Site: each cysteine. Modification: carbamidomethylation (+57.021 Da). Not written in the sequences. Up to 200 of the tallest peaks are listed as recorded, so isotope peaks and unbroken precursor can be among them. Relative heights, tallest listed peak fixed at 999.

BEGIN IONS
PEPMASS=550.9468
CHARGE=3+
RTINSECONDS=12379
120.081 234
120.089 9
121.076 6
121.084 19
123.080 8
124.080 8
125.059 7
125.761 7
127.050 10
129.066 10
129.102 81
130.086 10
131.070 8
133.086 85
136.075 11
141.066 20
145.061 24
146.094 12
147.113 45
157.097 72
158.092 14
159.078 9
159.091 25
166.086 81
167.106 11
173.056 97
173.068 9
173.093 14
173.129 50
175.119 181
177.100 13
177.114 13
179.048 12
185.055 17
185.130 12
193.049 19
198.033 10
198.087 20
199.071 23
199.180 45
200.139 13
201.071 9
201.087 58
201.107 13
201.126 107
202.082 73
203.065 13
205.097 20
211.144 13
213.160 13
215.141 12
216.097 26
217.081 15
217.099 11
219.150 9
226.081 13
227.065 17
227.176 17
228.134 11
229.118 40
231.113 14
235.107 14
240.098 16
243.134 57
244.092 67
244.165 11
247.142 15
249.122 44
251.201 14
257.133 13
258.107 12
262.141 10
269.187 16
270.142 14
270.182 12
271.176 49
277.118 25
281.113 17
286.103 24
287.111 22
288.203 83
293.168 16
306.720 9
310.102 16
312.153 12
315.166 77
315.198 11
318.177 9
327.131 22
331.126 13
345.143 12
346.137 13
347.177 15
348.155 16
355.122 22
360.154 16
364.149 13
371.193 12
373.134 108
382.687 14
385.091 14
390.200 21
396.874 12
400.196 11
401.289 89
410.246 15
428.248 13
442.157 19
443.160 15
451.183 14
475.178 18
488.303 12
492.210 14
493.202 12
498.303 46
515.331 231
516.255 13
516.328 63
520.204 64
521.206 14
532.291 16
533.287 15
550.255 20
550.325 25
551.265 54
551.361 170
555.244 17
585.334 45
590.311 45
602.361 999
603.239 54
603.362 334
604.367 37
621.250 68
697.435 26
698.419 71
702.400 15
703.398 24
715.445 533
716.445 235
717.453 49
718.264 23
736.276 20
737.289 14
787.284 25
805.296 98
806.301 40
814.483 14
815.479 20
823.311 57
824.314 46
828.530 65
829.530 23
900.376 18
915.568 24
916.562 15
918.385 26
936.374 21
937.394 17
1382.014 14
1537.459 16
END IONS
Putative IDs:
#1 N(deam)GAEFTDSLISNLLR [99%]
Modified residues: deamidation on N1
Formula: C71H115N19O26
Theoretical neutral mass: 1649.8261 Da
Precursor mass error: -4.5 ppm
Matched intensity: 70%
From protein: ATP-dependent RNA helicase DHX8 (DHX8, Q14562)
Order not shown by the fragments: N1-G2
Identified fragments: [(120.081, "imm. F"), (121.084, "imm. F M+1"), (129.066, "GA internal"), (145.061, "a2"), (158.092, "y1-NH3"), (173.056, "b2"), (173.093, "AE-CO internal"), (175.119, "y1"), (185.055, "DS-H2O internal"), (199.071, "TD-H2O internal"), (199.180, "LI-CO internal"), (200.139, "NL-CO internal"), (201.087, "AE internal"), (202.082, "SN internal"), (203.065, "DS internal"), (216.097, "a3"), (217.081, "TD internal"), (226.081, "b3-H2O"), (227.065, "b3-NH3"), (227.176, "LI internal"), (228.134, "NL internal"), (231.113, "FT-H2O internal"), (240.098, "GAE-H2O internal"), (244.092, "b3"), (249.122, "FT internal"), (258.107, "GAE internal"), (271.176, "y2-NH3"), (277.118, "EF internal"), (288.203, "y2"), (293.168, "y5-NH3²⁺"), (315.166, "ISN internal"), (345.143, "a4"), (346.137, "FTD-H2O internal"), (348.155, "AEF internal"), (355.122, "b4-H2O"), (364.149, "FTD internal"), (373.134, "b4"), (401.289, "y3"), (428.248, "LISN internal"), (451.183, "FTDS internal"), (492.210, "a5"), (498.303, "y4-NH3"), (515.331, "y4"), (520.204, "b5"), (521.206, "b5 M+1"), (585.334, "y5-NH3"), (602.361, "y5"), (603.239, "b6-H2O"), (603.362, "y5 M+1"), (604.367, "y5 M+2"), (621.250, "b6"), (697.435, "y6-H2O"), (698.419, "y6-NH3"), (715.445, "y6"), (716.445, "y6 M+1"), (717.453, "y6 M+2"), (718.264, "b7-H2O"), (736.276, "b7"), (805.296, "b8-H2O"), (806.301, "b8-H2O M+1"), (823.311, "b8"), (824.314, "b8 M+1"), (828.530, "y7"), (829.530, "y7 M+1"), (915.568, "y8"), (918.385, "b9-H2O")]

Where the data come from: Source organism: Homo sapiens. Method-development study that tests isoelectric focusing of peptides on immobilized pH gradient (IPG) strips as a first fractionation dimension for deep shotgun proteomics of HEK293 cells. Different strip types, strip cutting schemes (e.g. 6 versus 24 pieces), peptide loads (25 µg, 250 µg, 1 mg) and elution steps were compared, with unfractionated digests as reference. Experimental condition: run type: fraction series; strain: HEK293; material: cells; dose: 250 µg peptide; fraction: 01. enzyme=trypsin. The fragmentation method was HCD.